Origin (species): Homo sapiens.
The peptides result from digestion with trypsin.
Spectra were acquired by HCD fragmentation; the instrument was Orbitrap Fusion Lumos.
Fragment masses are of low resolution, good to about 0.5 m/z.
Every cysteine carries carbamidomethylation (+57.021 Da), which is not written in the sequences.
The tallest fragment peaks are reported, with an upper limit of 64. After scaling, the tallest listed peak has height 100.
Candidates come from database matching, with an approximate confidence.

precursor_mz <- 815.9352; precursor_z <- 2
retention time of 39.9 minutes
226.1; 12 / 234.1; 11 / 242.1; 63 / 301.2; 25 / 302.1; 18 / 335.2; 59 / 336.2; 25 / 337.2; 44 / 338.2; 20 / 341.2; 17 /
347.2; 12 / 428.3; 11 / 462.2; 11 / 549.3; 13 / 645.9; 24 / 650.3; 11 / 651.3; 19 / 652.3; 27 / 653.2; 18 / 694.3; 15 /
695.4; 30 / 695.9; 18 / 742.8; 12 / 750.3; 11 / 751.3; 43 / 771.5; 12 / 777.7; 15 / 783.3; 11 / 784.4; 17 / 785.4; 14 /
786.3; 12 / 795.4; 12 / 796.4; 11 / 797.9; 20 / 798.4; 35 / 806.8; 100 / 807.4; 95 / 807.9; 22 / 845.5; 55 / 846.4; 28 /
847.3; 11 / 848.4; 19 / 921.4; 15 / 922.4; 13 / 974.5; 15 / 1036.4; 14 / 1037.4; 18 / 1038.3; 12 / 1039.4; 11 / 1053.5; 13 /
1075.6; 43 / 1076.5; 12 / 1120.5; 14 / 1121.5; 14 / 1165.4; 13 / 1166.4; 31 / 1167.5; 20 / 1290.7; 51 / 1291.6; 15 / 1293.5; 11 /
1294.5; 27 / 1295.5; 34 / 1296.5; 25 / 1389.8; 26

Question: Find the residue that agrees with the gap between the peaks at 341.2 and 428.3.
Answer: gap=87.1; residue=serine (S); residue mass=87.0

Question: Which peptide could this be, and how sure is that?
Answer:
- LQVSQTEPAKSDLSK - 99%

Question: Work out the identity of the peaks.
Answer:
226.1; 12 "unassigned" / 234.1; 11 "y2" / 242.1; 63 "b2" / 301.2; 25 "unassigned" / 302.1; 18 "unassigned" / 335.2; 59 "unassigned" / 336.2; 25 "unassigned" / 337.2; 44 "unassigned" / 338.2; 20 "unassigned" / 341.2; 17 "b3" /
347.2; 12 "y3" / 428.3; 11 "b4" / 462.2; 11 "y4" / 549.3; 13 "y5" / 645.9; 24 "y12 2+" / 650.3; 11 "unassigned" / 651.3; 19 "unassigned" / 652.3; 27 "unassigned" / 653.2; 18 "unassigned" / 694.3; 15 "unassigned" /
695.4; 30 "y13 2+" / 695.9; 18 "unassigned" / 742.8; 12 "unassigned" / 750.3; 11 "unassigned" / 751.3; 43 "unassigned" / 771.5; 12 "unassigned" / 777.7; 15 "unassigned" / 783.3; 11 "unassigned" / 784.4; 17 "unassigned" / 785.4; 14 "unassigned" /
786.3; 12 "unassigned" / 795.4; 12 "unassigned" / 796.4; 11 "unassigned" / 797.9; 20 "unassigned" / 798.4; 35 "unassigned" / 806.8; 100 "prec-H2O 2+" / 807.4; 95 "unassigned" / 807.9; 22 "unassigned" / 845.5; 55 "y8" / 846.4; 28 "y8 13C" /
847.3; 11 "unassigned" / 848.4; 19 "unassigned" / 921.4; 15 "unassigned" / 922.4; 13 "unassigned" / 974.5; 15 "y9" / 1036.4; 14 "unassigned" / 1037.4; 18 "unassigned" / 1038.3; 12 "unassigned" / 1039.4; 11 "unassigned" / 1053.5; 13 "unassigned" /
1075.6; 43 "y10" / 1076.5; 12 "y10 13C" / 1120.5; 14 "unassigned" / 1121.5; 14 "unassigned" / 1165.4; 13 "unassigned" / 1166.4; 31 "unassigned" / 1167.5; 20 "unassigned" / 1290.7; 51 "y12" / 1291.6; 15 "y12 13C" / 1293.5; 11 "unassigned" /
1294.5; 27 "unassigned" / 1295.5; 34 "unassigned" / 1296.5; 25 "unassigned" / 1389.8; 26 "y13"

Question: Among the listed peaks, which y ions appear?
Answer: y2, y3, y4, y5, y8, y9, y10, y12 and y13.

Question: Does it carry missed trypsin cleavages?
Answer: 1, on the C-terminal side of K10.